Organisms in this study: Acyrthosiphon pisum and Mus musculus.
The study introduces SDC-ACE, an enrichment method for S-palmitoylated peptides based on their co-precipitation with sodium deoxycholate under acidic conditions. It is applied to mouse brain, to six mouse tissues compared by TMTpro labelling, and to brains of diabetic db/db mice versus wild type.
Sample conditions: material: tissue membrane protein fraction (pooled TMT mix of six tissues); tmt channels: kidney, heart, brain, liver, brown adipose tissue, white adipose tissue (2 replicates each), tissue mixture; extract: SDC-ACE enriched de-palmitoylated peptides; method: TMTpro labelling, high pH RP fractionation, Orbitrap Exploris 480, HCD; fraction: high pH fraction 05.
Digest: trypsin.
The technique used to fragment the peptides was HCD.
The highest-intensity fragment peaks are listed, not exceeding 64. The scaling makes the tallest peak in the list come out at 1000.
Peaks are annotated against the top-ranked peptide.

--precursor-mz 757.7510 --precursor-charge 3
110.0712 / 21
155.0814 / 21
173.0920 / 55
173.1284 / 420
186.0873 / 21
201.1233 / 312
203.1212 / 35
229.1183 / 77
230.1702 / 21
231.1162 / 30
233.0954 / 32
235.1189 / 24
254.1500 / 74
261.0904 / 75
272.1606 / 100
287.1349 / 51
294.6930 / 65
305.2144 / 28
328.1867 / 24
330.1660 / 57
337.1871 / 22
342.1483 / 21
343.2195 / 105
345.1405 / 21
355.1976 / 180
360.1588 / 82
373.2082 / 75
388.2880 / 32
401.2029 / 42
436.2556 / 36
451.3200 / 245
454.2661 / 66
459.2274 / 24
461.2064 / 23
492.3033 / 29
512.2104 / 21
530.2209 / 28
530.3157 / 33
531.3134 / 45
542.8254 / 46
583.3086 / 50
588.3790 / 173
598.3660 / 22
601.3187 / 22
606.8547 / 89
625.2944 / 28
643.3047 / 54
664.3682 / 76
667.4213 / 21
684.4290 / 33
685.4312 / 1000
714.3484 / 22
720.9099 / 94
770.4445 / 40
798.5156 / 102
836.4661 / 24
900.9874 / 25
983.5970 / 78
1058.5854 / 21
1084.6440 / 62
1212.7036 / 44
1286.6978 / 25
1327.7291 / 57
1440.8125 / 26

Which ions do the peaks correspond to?
m/z 451.3200: y1
m/z 588.3790: y2
m/z 294.6930: y2++
m/z 685.4312: y3
m/z 343.2195: y3++
m/z 798.5156: y4
m/z 983.5970: y6
m/z 492.3033: y6++
m/z 1084.6440: y7
m/z 542.8254: y7++
m/z 1212.7036: y9
m/z 606.8547: y9++
m/z 1327.7291: y10
m/z 664.3682: y10++
m/z 1440.8125: y11
m/z 720.9099: y11++
m/z 770.4445: y12++
m/z 201.1233: b2
m/z 272.1606: b3
m/z 373.2082: b4
m/z 601.3187: b6
m/z 667.4213: y3-H2O
m/z 254.1500: b3-H2O
m/z 355.1976: b4-H2O
m/z 454.2661: b5-H2O
m/z 583.3086: b6-H2O
m/z 714.3484: b7-H2O
m/z 173.1284: a2
m/z 155.0814: AT-H2O internal
m/z 173.0920: AT internal
m/z 186.0873: GQ internal
m/z 203.1212: MV-CO internal
m/z 229.1183: VE internal
m/z 231.1162: MV internal
m/z 233.0954: EM-CO internal
m/z 235.1189: PH internal
m/z 261.0904: EM internal
m/z 287.1349: TGQ internal
m/z 328.1867: VID internal
m/z 330.1660: TVE internal
m/z 342.1483: VEM-H2O internal
m/z 345.1405: DGAT internal
m/z 360.1588: VEM internal
m/z 401.2029: ATVE internal
m/z 459.2274: VEMV internal
m/z 461.2064: TVEM internal
m/z 110.0712: imm. H
m/z 305.2144: tag ion

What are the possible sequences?
1) SIATVEMVIDGATGQLPHK[TMTpro] | secure

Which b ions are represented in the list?
b2, b3, b4 and b6.

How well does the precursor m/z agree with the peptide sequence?
Against the calculated m/z of 757.7494, the error is +2.1 ppm.

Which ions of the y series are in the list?
y1, y2, y3, y4, y6, y7, y9, y10, y11 and y12.